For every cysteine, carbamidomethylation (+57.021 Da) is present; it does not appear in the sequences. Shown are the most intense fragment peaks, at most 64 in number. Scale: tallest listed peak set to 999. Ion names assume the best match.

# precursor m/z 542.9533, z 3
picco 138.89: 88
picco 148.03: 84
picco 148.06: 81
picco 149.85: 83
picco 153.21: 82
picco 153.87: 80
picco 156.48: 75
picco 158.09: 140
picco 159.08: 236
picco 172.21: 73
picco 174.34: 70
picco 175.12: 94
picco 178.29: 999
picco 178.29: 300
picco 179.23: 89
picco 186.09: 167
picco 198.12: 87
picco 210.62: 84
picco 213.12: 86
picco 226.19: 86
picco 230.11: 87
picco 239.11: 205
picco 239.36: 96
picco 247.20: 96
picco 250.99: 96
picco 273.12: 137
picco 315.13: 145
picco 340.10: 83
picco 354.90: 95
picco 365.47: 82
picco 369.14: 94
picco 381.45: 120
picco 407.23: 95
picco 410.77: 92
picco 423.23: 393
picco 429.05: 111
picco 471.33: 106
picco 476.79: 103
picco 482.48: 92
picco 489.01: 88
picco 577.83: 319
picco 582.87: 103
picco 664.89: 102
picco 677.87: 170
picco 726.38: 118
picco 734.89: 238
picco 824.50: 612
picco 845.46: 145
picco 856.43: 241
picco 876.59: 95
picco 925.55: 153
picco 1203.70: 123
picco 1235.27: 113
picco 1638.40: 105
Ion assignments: 471.33 [y4], 824.50 [y7 +PQQ], 925.55 [y8 +T], 577.83 [y10++ +TQ], 677.87 [y12++ +AE], 734.89 [y13++ +N], 159.08 [b2 +SA], 273.12 [b3 +N], 726.38 [y13-NH3++], 315.13 [internal NAE]
Candidates, best first:
  SANAETQTPQQPVKK: high, 90%
Modified residues: none
Monoisotopic mass: 1625.8373 Da
Precursor mass error: +0.5 ppm
Bonds covered: 6 of 14
Source protein: Multidrug export protein EmrA (emrA, P27303)
Residues: 2-16
Observed mass: 1625.838 Da
Residues whose order the peaks leave open: S1-A2, A4-E5, T6-Q7, P9-Q11, P12-K15

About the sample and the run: Taxonomy: Escherichia coli. Experimental condition: run type: fraction series; strain: K12; material: affinity pull-down eluate from cell lysate; genotype: SPA-tagged rpoB; treatment: anti-FLAG pull-down, bait RpoB; extract: sulfo-SDA crosslinked tryptic peptides, peptide size exclusion fraction; fraction: SEC fraction 11. Digestion protease: trypsin. Mass spectrometer used: Orbitrap Fusion Lumos.